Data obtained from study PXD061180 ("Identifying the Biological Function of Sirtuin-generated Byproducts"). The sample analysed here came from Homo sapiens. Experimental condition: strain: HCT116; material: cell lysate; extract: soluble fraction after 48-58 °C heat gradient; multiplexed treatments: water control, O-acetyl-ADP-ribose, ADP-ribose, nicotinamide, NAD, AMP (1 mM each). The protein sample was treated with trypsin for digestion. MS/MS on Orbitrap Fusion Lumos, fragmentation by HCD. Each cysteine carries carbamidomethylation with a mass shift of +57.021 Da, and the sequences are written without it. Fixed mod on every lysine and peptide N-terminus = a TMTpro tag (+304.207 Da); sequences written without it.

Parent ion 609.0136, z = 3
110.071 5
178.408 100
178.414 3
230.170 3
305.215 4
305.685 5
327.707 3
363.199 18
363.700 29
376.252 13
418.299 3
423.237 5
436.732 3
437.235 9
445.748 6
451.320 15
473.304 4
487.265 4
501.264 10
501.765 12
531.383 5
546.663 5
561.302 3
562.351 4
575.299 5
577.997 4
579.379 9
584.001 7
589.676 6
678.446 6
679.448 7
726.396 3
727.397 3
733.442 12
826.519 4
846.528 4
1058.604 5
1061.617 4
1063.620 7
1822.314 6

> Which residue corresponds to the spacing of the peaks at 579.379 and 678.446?
The match is valine (V): gap 99.067, residue mass 99.068.

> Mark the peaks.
{"y1": 451.320, "y2": 579.379, "y3": 678.446, "b1": 376.252, "b2": 473.304, "b3 2+": 305.685, "b4 2+": 363.199, "b5 2+": 436.732, "y2-NH3": 562.351, "imm(H)": 110.071, "cleaved tag": 305.215}

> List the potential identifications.
APHDFQFVQK 99%

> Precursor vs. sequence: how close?
Calculated m/z: 609.0133; error: +0.6 ppm.

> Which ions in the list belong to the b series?
b1, b2, b3, b4 and b5.

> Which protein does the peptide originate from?
Dipeptidyl peptidase 9 (DPP9, Q86TI2), residues 52 to 61.

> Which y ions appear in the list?
y1, y2 and y3.